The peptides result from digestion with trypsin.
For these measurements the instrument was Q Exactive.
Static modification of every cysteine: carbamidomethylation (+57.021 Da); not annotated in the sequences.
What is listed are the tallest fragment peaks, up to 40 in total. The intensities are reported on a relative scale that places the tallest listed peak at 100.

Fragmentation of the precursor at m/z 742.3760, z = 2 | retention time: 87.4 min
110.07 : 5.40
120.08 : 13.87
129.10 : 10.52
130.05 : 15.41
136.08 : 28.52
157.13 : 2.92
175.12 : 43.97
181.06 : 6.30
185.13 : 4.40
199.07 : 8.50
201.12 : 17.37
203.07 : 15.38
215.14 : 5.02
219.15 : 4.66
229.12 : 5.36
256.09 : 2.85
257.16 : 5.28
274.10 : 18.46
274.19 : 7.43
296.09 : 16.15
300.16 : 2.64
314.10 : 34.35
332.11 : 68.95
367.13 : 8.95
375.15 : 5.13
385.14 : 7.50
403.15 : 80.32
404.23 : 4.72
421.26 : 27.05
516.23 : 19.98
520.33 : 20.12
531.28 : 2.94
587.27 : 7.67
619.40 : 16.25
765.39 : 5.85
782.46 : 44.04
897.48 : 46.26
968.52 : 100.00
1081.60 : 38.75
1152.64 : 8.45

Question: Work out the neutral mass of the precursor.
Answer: (m/z − 1.00728) × 2 = 1482.737 Da.

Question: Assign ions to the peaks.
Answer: 175.12 y1+, 274.19 y2+, 421.26 y3+, 520.33 y4+, 619.40 y5+, 782.46 y6+, 897.48 y7+, 968.52 y8+, 1081.60 y9+, 1152.64 y10+, 130.05 b1+, 332.11 b3+, 403.15 b4+, 516.23 b5+, 587.27 b6+, 257.16 y2-NH3+, 404.23 y3-NH3+, 199.07 b2-H2O+, 314.10 b3-H2O+, 385.14 b4-H2O+, 375.15 a4+, 157.13 int AL-CO, 185.13 int AL, 203.07 int SD, 256.09 int SDA-H2O, 274.10 int SDA, 300.16 int DAL, 120.08 immonium F, 136.08 immonium Y

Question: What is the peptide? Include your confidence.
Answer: (+42.01)-SSDALADYVVFVR
Confidence: 99%

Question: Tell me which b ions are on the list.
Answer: b1, b3, b4, b5 and b6.

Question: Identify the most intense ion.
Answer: At m/z 968.52: y8+, corresponding to the last 8 residues (ADYVVFVR), charge 1+.

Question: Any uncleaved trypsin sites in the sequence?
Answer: Count: 0.